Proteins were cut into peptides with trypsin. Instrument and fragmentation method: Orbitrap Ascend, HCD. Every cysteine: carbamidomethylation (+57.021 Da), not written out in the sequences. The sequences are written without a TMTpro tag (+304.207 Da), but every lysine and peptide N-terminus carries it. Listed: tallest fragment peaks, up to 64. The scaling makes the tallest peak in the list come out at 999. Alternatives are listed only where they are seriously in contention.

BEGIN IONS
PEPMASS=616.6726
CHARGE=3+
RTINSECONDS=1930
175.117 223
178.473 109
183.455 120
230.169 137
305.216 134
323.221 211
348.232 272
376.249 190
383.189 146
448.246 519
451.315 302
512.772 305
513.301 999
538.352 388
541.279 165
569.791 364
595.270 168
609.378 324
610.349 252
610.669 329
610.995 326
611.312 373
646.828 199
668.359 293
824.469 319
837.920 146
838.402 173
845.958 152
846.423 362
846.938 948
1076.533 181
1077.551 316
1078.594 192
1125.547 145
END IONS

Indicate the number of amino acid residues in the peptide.
Length: 13 residues.

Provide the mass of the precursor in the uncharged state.
1846.996 Da = 3 × (m/z − 1.00728).

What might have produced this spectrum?
AHPLGDEGGTASK (99%)

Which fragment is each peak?
376.249 [b1], 383.189 [internal PLGD], 448.246 [b6^2], 451.315 [y1], 512.772 [b7^2], 513.301 [b2], 538.352 [y2], 541.279 [b8^2], 569.791 [b9^2], 609.378 [y3], 610.349 [b3], 610.669 [p-H2O^3], 610.995 [p-NH3^3], 611.312 [b10-H2O^2], 646.828 [b11-H2O^2], 668.359 [y11^2], 824.469 [y6], 1125.547 [y9]

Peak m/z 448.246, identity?
Assignment for m/z 448.246: b6^2, i.e. the first 6 residues (AHPLGD), charge 2+.

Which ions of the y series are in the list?
y1, y2, y3, y6, y9 and y11.

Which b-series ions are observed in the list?
b1, b2, b3, b6, b7, b8 and b9.

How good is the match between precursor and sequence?
m/z calculated: 616.6751. Resulting error: -4.0 ppm.